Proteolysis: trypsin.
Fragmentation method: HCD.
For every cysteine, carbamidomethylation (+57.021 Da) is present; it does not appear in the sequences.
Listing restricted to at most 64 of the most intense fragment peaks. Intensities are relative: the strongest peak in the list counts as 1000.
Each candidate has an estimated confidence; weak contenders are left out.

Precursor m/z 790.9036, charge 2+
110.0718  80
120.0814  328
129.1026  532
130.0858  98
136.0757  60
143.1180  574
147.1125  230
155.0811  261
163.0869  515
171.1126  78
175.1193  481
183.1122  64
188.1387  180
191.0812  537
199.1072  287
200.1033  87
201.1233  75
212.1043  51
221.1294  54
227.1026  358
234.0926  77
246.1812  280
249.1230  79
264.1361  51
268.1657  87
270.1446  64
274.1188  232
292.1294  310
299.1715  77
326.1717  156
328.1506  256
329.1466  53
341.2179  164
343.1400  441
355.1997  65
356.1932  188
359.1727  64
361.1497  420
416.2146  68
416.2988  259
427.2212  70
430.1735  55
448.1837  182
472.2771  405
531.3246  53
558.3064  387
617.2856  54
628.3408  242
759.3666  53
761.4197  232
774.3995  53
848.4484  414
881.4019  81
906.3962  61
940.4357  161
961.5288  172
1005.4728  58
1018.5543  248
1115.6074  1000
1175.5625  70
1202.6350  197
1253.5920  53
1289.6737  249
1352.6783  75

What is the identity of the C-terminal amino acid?
Arginine, symbol R.

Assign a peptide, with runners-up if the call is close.
(+43.01)-FTSSPGLSTEDLKR (0.90)

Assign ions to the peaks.
175.1193,y1 +R
416.2988,y3 +LK
531.3246,y4 +D
761.4197,y6 +TE
848.4484,y7 +S
961.5288,y8 +L
1018.5543,y9 +G
1115.6074,y10 +P
558.3064,y10(2+)
1202.6350,y11 +S
1289.6737,y12 +S
191.0812,b1 +(+43.01)-F
292.1294,b2 +T
416.2146,y7-NH3(2+)
274.1188,b2-H2O
361.1497,b3-H2O
448.1837,b4-H2O
163.0869,a1
264.1361,a2
143.1180,int. GL-CO
155.0811,int. PG
171.1126,int. GL
183.1122,int. LS-H2O
201.1233,int. LS
268.1657,int. PGL
329.1466,int. SSPG
355.1997,int. SPGL
120.0814,immonium F